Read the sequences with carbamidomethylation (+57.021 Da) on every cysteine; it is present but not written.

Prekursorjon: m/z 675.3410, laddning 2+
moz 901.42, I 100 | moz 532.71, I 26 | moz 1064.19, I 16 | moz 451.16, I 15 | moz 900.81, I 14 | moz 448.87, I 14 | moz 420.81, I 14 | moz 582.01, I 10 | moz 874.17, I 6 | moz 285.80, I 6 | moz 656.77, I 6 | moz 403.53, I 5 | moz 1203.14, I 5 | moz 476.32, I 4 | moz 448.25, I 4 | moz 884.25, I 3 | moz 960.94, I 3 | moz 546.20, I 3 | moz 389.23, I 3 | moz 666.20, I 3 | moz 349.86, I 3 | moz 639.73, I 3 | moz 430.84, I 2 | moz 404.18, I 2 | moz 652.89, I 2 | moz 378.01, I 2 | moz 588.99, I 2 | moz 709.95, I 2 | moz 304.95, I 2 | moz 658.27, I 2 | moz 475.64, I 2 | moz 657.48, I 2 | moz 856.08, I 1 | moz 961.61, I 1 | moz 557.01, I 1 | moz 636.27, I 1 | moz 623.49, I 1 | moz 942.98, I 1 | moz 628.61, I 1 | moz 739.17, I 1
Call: ADVYPQSLSGGQK
Confidence in the match: confident
Modified residues: none
Theoretical neutral mass: 1348.6623 Da
Error: +3.8 ppm
Explained intensity: 77%
Bonds covered: 8 of 12
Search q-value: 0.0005
Protein: Amino acid ABC transporter ATP-binding protein (PAAT family) (C8U37_11458, A0A2T5IHL4)
Protein positions: 130-142
Residues whose order the peaks leave open: Q6-S7, S9-Q12
Fragment ions: 588.99 [y6], 901.42 [y9], 451.16 [y9 2+], 1064.19 [y10], 532.71 [y10 2+], 582.01 [y11 2+], 639.73 [y12 2+], 285.80 [b3], 448.87 [b4], 546.20 [b5], 874.17 [b8], 1203.14 [b12], 884.25 [y9-NH3], 430.84 [b4-H2O], 420.81 [a4], 666.20 [precursor-H2O 2+]

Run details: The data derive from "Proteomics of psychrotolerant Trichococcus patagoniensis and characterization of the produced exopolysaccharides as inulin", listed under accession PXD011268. Sampled organism(s): Trichococcus patagoniensis. The proteins had been digested by trypsin. Fragmentation: CID; instrument: LTQ Orbitrap. Fragment masses are of low resolution, good to about 0.5 m/z.